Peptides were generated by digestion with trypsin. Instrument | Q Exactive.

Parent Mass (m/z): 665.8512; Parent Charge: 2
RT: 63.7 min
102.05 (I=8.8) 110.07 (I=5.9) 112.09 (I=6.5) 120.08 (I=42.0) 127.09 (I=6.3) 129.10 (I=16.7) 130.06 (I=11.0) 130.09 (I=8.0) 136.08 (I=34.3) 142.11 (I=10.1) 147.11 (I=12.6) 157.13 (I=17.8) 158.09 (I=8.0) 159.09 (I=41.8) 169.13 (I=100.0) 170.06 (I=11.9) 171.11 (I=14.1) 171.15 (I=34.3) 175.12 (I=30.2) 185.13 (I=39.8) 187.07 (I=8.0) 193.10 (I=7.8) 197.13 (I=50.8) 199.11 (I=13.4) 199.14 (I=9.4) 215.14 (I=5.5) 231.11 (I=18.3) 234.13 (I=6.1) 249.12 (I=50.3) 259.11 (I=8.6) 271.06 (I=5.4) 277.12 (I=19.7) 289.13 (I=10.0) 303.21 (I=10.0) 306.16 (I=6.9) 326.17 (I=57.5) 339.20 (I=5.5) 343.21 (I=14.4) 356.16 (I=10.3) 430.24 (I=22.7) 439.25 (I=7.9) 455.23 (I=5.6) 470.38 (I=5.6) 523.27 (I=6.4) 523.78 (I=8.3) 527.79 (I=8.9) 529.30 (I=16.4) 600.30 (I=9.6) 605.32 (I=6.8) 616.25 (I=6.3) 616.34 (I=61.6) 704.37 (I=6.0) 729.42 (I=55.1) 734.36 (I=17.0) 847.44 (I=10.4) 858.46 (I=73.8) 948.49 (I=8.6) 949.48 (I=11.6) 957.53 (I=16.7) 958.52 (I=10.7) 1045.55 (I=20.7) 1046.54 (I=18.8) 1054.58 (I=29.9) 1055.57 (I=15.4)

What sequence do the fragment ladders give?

Precursor neutral mass is 1329.688 Da (m/z 665.8512, charge state 2+).

y ladder, read from the C-terminal end, beginning with water plus a proton (19.018):
y1 175.12: +156.10 = R
y3 343.21: +168.09 = a gap that may be A + P (this step gives no order)
y4 430.24: +87.03 = S
y5 529.30: +99.06 = V
y6 616.34: +87.04 = S
y7 729.42: +113.08 = L/I
y8 858.46: +129.04 = E
y9 957.53: +99.07 = V
y10 1054.58: +97.05 = P
Delta (MH+ - last y): 276.12 = a gap that may be E + F (this step gives no order)

These singly charged ions give only part of the sequence: {276.12}PVELSVS{168.09}R. Any L could be I.

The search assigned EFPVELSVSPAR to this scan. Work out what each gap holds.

EF weighs 276.111, for the gap of 276.12.
PA weighs 168.090, for the gap of 168.09.
Its calculated mass is 1329.693 Da, and the precursor gives 1329.688.

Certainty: 99%
Explained peaks: 102.05 [a1]; 112.09 [immonium R-NH3]; 120.08 [immonium F]; 158.09 [y1-NH3]; 175.12 [y1]; 249.12 [a2]; 259.11 [b2-H2O]; 277.12 [b2]; 326.17 [int PVE]; 343.21 [y3]; 356.16 [b3-H2O]; 430.24 [y4]; 439.25 [int PVEL]; 455.23 [b4-H2O]; 527.79 [y10²⁺]; 529.30 [y5]; 616.34 [y6]; 729.42 [y7]; 858.46 [y8]; 957.53 [y9]; 1054.58 [y10]
Likely interfering peptide: IAVPTIEEVTTR, 2+, precursor 664.87. Ions: 185.13 [b2]; 734.36 [y6]; 847.44 [y7]; 948.49 [y8]; 1045.55 [y9]